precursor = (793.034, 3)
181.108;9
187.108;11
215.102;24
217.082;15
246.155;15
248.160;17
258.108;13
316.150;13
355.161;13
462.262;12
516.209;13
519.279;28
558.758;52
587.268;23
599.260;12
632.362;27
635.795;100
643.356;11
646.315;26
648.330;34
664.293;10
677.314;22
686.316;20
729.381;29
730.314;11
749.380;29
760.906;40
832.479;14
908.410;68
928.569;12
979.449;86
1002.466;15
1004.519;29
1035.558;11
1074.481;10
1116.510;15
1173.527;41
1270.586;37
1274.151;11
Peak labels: y2 +TK (248.16), y4 +DV (462.26), y5 +G (519.28), y6 +I (632.36), y8 +TV (832.48), y10 +GD (1004.52), b6 (599.26), b10^2+ (516.21)
Interpretation: GHGTM(ox)VTSEDAAAEGDTVIGDVTK
Assignment confidence: 0.90
Alternatives: n/a
Mods: oxidation on M5 | Chemical formula: C96H157N27O41S | Monoisotopic mass: 2376.0751 Da | Matched intensity: 16% | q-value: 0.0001 | Species: Chlorobaculum tepidum

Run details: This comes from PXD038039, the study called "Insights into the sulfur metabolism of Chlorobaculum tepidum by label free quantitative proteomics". The material is from Chlorobaculum tepidum TLS. Recorded for this sample: material: whole cell lysate; time: 20 hours post incubation. enzyme=trypsin. The technique used to fragment the peptides was HCD.